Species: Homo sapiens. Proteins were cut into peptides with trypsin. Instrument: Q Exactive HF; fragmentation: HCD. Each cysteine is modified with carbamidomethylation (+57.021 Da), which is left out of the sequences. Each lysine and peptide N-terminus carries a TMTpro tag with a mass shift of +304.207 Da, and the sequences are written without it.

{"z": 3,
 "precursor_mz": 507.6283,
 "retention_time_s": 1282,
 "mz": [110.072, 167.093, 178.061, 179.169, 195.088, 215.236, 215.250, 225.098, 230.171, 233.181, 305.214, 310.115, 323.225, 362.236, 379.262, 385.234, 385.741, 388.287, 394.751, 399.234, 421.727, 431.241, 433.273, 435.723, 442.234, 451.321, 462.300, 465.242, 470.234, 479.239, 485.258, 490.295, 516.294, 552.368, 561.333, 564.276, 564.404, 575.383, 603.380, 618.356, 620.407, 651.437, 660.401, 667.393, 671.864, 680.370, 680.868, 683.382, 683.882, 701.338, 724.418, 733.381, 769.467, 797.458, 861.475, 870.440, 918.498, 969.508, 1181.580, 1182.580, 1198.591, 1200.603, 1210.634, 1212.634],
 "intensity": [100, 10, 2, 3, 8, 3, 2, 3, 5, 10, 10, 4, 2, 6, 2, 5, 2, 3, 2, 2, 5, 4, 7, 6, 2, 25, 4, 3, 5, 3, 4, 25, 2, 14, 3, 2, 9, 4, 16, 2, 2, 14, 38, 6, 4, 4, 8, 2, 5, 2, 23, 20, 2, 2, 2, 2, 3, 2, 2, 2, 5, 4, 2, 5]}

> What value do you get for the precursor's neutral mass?
The calculation (m/z − 1.00728) × 3 returns 1519.863 Da.

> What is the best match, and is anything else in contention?
GQLGHGDTK (prob. 99%)

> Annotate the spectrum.
  110.072 imm. H
  660.401 b4
  490.295 b2
  451.321 y1
  724.418 y4
  603.380 b3
  552.368 y2
  305.214 tag ion
  167.093 int GH-CO
  195.088 int GH
  362.236 b1
  667.393 y3
  462.300 a2
  575.383 a3
  485.258 b7 2+
  310.115 int HGD
  431.241 y5 2+
  918.498 y6
  861.475 y5
  969.508 b7
  399.234 b5 2+
  769.467 a5
  516.294 y7 2+
  797.458 b5